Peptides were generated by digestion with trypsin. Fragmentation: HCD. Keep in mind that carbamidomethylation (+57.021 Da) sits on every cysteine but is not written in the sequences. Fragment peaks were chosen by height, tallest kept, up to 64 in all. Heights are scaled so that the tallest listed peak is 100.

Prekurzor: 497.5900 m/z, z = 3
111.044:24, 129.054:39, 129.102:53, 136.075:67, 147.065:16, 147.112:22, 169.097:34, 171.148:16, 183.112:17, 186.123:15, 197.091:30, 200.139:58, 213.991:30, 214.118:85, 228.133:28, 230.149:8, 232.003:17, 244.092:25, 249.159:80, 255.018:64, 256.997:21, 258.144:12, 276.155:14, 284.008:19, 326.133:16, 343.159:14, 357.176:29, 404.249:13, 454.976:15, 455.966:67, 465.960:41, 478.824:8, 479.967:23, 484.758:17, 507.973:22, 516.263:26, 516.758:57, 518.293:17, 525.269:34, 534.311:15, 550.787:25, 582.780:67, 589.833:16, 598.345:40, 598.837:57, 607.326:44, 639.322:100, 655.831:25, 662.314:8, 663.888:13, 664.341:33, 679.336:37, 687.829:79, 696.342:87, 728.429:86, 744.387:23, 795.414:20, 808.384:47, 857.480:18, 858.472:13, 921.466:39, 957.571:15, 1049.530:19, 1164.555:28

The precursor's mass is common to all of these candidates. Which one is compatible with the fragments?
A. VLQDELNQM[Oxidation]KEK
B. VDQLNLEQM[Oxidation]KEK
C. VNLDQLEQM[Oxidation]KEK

Choose C, VNLDQLEQM[Oxidation]KEK.

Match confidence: 99%
Annotation: y1-18 at 129.102, y1 at 147.112, a2 at 186.123, b2-17 at 197.091, b2 at 214.118, y2-18 at 258.144, y2 at 276.155, int(NLD) at 343.159, int(LDQ) at 357.176, y3 at 404.249, y8-18^2+ at 516.263, y8-17^2+ at 516.758, y8^2+ at 525.269, y9^2+ at 582.780, y10-64^2+ at 607.326, y10^2+ at 639.322, y5-17 at 662.314, y11-64^2+ at 664.341, y5 at 679.336, y11-17^2+ at 687.829, y11^2+ at 696.342, y6-64 at 744.387, y6 at 808.384, y7 at 921.466, y8 at 1049.530, y9 at 1164.555